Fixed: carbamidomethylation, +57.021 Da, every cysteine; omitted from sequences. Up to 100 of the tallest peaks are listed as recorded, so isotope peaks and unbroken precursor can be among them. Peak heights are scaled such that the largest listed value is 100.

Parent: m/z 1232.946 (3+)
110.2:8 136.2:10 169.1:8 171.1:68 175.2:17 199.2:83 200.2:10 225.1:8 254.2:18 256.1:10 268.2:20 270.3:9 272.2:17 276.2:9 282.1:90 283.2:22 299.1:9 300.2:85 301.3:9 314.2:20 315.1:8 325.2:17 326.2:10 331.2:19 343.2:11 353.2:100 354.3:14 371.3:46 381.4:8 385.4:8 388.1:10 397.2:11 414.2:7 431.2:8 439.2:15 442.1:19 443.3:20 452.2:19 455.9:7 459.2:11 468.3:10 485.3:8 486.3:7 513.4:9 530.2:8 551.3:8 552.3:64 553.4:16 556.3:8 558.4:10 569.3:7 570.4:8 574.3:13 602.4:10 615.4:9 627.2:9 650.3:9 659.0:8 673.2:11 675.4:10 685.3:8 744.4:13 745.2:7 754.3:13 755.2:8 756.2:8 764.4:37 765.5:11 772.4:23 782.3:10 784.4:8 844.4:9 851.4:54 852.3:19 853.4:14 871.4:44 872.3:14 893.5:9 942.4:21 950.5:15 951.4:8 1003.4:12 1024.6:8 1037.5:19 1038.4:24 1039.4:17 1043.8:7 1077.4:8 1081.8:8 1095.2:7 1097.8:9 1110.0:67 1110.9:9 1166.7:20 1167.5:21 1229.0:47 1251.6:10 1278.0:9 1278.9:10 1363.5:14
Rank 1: VVTAPTN(deam)GACGIVPAVLAYYDHFIESVSPDIYTR
Confidence in the match: 85%
Alternative assignments: other [15%]
Cleavages seen: 17 of 33 | Precursor neutral mass: 3695.816 Da | Order not shown by the fragments: N7-C10, G11-V13, P14-V16, L17-I24, P29-D30
Explained peaks: immonium H 110.2 | immonium Y 136.2 | a2 171.1 | y1 175.2 | b2 199.2 | a3 272.2 | y2 276.2 | b3-H2O 282.1 | b3 300.2 | b4-H2O 353.2 | b4-H2O+i 354.3 | b4 371.3 | y3 439.2 | b5 468.3 | b6-H2O 551.3 | y4 552.3 | y4+i 553.4 | b6 569.3 | y6 764.4 | y6+i 765.5 | a9 784.4 | y7 851.4 | y7+i 852.3 | y8 950.5 | y8+i 951.4 | y9 1037.5 | y28³⁺ 1043.8 | y29³⁺ 1077.4 | y18²⁺ 1095.2 | y30³⁺ 1110.0 | y10 1166.7 | y21²⁺ 1229.0 | y24²⁺ 1363.5

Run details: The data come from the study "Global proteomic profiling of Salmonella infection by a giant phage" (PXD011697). The sample was prepared from Salmonella phage SPN3US. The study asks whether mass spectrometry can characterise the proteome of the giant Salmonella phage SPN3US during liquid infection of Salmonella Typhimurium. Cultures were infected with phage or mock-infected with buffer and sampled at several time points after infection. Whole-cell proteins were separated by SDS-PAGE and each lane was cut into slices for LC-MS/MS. Experimental condition: material: cells; medium: M9CA medium with glucose. Protease used: trypsin. What were the spectra measured on? Orbitrap Fusion Lumos. Fragment m/z values are accurate only to about 0.5.